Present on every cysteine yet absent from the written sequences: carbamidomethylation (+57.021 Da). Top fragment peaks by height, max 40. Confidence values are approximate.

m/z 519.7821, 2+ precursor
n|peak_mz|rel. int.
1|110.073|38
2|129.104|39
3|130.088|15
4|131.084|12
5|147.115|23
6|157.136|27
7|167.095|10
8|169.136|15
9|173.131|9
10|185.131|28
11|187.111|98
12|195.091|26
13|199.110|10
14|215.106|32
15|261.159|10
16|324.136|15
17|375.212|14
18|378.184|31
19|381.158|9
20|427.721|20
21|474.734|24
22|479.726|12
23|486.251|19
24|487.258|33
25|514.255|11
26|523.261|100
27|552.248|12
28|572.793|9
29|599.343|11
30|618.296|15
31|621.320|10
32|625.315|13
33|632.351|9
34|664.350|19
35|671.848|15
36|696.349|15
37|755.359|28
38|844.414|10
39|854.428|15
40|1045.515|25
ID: ALVHDQPMK
Confidence: firm, 99%
Mods: none
Chemical formula: C45H75N13O13S
Monoisotopic mass: 1037.5328 Da
Explained intensity: 38%
Cleavages seen: 5 of 8
Precursor neutral mass: 1037.550 Da
Stretches of unproven order: A1-L2, D5-Q6, P7-M8
Peak annotations:
* 147.115 = y1 +K
* 375.212 = y3 +PM
* 618.296 = y5 +DQ
* 755.359 = y6 +H
* 378.184 = y6²⁺
* 854.428 = y7 +V
* 427.721 = y7²⁺
* 185.131 = b2 +AL
* 664.350 = b6
* 129.104 = y1-H2O
* 130.088 = y1-NH3
* 486.251 = y4-NH3
* 157.136 = a2
* 381.158 = internal-HDQ
* 110.073 = imm(H)

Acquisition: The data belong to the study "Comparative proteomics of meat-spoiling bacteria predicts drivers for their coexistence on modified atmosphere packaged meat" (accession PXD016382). The digest was prepared with trypsin. Fragmentation was carried out by HCD, with Q Exactive HF-X as the instrument.